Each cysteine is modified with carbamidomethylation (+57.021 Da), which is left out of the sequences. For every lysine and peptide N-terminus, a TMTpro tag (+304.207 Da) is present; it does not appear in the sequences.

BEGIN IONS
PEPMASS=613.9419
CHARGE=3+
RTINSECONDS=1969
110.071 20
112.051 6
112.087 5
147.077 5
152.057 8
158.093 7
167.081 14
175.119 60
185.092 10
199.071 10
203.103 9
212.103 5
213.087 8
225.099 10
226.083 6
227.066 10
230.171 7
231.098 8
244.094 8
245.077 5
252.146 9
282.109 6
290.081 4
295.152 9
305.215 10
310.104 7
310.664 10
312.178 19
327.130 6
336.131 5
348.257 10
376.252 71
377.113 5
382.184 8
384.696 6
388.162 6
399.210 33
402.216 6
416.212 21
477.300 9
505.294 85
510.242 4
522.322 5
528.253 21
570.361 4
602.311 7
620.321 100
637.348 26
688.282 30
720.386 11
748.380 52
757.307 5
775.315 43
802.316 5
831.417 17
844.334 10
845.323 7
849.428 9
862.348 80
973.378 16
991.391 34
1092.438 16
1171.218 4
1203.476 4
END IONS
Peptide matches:
1. AEDQTESSCESHR, firm
Mods: only the fixed ones
Formula: C65[13C]7H115N21[15N]2O31S
Calculated mass: 1838.8026 Da
Explained intensity: 83%
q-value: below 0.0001
From protein: Multiple myeloma tumor-associated protein 2 (MMTAG2, Q9BU76)
Location: 171-183
Taxon: Homo sapiens
Neutral mass: 1838.804 Da
Order not fixed by the main ion series: none
Explained peaks: 175.119 y1; 312.178 y2; 399.210 y3; 528.253 y4; 688.282 y5; 775.315 y6; 388.162 y6 2+; 862.348 y7; 991.391 y8; 1092.438 y9; 376.252 b1; 505.294 b2; 620.321 b3; 748.380 b4; 849.428 b5; 158.093 y1-NH3; 295.152 y2-NH3; 382.184 y3-NH3; 510.242 y4-H2O; 336.131 y5-NH3 2+; 757.307 y6-H2O; 844.334 y7-H2O; 845.323 y7-NH3; 973.378 y8-H2O; 1203.476 y10-NH3; 602.311 b3-H2O; 831.417 b5-H2O; 348.257 a1; 477.300 a2; 720.386 a4; 203.103 internal TE-CO; 213.087 internal TE-H2O; 225.099 internal SH; 227.066 internal ED-H2O; 231.098 internal TE; 244.094 internal DQ; 245.077 internal ED; 290.081 internal CE; 377.113 internal SCE; 110.071 immonium H; 112.087 immonium R-NH3; 305.215 cleaved tag

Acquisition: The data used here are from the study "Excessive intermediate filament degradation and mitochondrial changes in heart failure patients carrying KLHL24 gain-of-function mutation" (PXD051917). Sample species: Homo sapiens. Digestion of the proteins employed trypsin. Spectra were recorded on Orbitrap Exploris 480 using HCD fragmentation.